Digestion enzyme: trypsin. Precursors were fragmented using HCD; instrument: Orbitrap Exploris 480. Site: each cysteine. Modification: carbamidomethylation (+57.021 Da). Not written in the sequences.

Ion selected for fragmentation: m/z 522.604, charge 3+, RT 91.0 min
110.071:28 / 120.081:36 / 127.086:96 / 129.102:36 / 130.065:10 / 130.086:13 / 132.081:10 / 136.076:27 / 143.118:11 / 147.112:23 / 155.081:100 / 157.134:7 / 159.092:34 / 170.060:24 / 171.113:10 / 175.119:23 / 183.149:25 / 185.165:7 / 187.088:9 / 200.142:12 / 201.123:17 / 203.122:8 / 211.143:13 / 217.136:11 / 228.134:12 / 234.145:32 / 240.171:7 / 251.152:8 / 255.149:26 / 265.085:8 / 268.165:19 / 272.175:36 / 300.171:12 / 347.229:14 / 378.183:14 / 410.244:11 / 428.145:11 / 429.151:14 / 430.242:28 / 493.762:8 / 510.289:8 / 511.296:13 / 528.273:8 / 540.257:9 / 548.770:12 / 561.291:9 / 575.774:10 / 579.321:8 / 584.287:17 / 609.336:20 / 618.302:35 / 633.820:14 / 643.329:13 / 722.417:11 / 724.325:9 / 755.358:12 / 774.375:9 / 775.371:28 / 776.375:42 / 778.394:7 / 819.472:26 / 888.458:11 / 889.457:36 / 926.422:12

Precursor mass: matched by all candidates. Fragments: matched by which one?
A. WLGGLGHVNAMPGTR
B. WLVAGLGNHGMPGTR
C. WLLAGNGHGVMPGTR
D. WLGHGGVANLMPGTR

It's B: WLVAGLGNHGMPGTR.

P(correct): 0.99
Peak assignments: 175.119 is y(1), 430.242 is y(4), 618.302 is y(6), 755.358 is y(7), 378.183 is y(7) 2+, 926.422 is y(9), 548.770 is y(11) 2+, 584.287 is y(12) 2+, 633.820 is y(13) 2+, 300.171 is b(2), 540.257 is y(11)-NH3 2+, 575.774 is y(12)-NH3 2+, 272.175 is a(2), 228.134 is int. VAG, 110.071 is H immonium, 159.092 is W immonium